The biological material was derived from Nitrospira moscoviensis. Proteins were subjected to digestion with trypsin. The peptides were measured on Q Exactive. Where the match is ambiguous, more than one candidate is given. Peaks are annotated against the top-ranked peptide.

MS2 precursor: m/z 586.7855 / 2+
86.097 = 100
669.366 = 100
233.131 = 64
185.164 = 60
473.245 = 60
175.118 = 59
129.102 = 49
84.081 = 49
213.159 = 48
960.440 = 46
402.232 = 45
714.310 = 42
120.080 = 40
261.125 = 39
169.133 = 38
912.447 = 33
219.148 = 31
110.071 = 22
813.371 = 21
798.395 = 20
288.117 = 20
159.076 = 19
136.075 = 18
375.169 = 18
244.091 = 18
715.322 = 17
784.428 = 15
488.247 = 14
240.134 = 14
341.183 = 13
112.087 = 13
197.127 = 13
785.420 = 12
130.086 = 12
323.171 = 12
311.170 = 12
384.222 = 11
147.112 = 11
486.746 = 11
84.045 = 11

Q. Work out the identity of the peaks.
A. 175.118 y1, 473.245 y5, 669.366 y7, 912.447 y9, 261.125 b2, 375.169 b3, 197.127 b2-CH4SO, 311.170 b3-CH4SO, 233.131 a2, 84.045 imm E-H2O, 86.097 imm L/I, 112.087 imm R-NH3

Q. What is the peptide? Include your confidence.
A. M(+15.99)LNEPVPGGSR 0.99

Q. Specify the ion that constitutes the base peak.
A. m/z 86.097: imm L/I, the immonium ion of leucine or isoleucine.